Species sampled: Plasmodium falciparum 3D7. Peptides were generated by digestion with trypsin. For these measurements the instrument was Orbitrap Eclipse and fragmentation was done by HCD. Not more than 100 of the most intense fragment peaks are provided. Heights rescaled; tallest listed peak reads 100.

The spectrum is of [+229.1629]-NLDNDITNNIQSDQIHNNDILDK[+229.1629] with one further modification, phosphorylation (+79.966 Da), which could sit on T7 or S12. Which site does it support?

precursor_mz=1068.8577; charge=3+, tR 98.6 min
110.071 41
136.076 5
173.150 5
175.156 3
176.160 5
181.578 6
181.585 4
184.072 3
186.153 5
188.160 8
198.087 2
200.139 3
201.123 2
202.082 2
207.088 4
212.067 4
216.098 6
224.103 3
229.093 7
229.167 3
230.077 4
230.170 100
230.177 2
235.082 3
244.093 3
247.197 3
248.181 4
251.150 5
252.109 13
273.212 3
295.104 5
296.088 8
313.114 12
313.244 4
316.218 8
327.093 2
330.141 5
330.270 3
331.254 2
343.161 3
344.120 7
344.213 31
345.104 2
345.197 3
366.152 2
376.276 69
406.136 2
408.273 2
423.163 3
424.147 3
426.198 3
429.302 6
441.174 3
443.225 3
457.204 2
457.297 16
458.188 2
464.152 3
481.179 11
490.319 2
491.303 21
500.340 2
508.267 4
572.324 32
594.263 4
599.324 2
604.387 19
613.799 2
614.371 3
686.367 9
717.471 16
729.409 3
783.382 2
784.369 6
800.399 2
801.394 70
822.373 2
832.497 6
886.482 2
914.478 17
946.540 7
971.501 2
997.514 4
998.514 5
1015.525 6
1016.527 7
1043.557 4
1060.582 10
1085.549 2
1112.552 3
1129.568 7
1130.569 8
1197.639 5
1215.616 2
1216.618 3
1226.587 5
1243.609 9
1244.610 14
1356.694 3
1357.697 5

The site that agrees with b7 at 1015.525, b8 at 1129.568 and b9 at 1243.609 is S12 and not T7. Assigned site S12: [+229.1629]-NLDNDITNNIQS[+79.9663]DQIHNNDILDK[+229.1629].

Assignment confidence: 99%
Peak annotations:
mz,ion
376.276,y1 +K[+229.1629]
491.303,y2 +D
604.387,y3 +L
717.471,y4 +I
832.497,y5 +D
946.540,y6 +N
1060.582,y7 +N
1197.639,y8 +H
599.324,y8++
344.213,b1 +[+229.1629]-N
457.297,b2 +L
572.324,b3 +D
686.367,b4 +N
801.394,b5 +D
914.478,b6 +I
1015.525,b7 +T
1129.568,b8 +N
1243.609,b9 +N
1356.694,b10 +I
1043.557,y7-NH3
783.382,b5-H2O
784.369,b5-NH3
997.514,b7-H2O
1226.587,b9-NH3
316.218,a1
429.302,a2
886.482,a6
1215.616,a9
198.087,int(TN-H2O)
202.082,int(DN-CO)
216.098,int(TN)
229.093,int(NN)
230.077,int(DN)
244.093,int(DQ)
251.150,int(IH)
252.109,int(HN)
330.141,int(TNN)
343.161,int(LDN)
344.120,int(NND)
345.104,int(DND)
366.152,int(HNN)
443.225,int(ITNN)
457.204,int(NNDI)
458.188,int(LDND)
481.179,int(HNND)
110.071,imm H
230.170,intact tag
1016.527,b7 M+1
1130.569,b8 M+1
1216.618,a9 M+1
1244.610,b9 M+1